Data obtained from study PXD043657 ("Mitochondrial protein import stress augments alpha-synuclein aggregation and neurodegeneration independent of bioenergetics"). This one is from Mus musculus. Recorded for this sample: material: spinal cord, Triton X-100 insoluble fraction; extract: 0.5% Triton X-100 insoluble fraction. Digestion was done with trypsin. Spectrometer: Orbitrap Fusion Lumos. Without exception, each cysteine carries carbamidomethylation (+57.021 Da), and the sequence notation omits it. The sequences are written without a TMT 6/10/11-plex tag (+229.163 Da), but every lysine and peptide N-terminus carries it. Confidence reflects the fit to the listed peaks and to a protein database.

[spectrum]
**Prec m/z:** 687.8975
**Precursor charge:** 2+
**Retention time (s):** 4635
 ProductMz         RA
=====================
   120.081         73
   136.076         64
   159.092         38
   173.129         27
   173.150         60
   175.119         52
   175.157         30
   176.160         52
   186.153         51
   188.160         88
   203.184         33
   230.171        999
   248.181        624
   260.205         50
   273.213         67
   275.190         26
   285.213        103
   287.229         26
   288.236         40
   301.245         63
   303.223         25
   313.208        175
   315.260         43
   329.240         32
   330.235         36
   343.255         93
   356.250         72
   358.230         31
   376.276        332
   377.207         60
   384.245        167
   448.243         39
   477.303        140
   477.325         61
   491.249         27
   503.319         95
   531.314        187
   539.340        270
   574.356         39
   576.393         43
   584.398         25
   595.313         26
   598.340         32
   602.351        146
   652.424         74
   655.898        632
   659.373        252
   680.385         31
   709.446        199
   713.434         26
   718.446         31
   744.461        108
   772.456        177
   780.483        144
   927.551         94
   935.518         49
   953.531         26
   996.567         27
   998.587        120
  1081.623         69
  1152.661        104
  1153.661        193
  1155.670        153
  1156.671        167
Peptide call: M[+15.9949]AFAGIYK (confidence 99%)
PTMs: oxidation on M1
Molecular formula: C59[13C]8H105N11[15N]2O15S
Calculated mass: 1373.7783 Da
Error: +1.6 ppm
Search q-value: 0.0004
Neutral mass: 1373.780 Da
Peptide ends: one end was not made by the enzyme
Residues the ladder does not order: none
Fragment matches:
| m/z | ion |
|---|---|
| 120.081 | immonium F |
| 136.076 | immonium Y |
| 230.171 | whole tag |
| 376.276 | y1+ |
| 377.207 | b1+ |
| 384.245 | b2-CH4SO+ |
| 448.243 | b2+ |
| 531.314 | b3-CH4SO+ |
| 539.340 | y2+ |
| 595.313 | b3+ |
| 602.351 | b4-CH4SO+ |
| 652.424 | y3+ |
| 655.898 | parent-CH4SO++ |
| 659.373 | b5-CH4SO+ |
| 709.446 | y4+ |
| 772.456 | b6-CH4SO+ |
| 780.483 | y5+ |
| 927.551 | y6+ |
| 935.518 | b7-CH4SO+ |
| 998.587 | y7+ |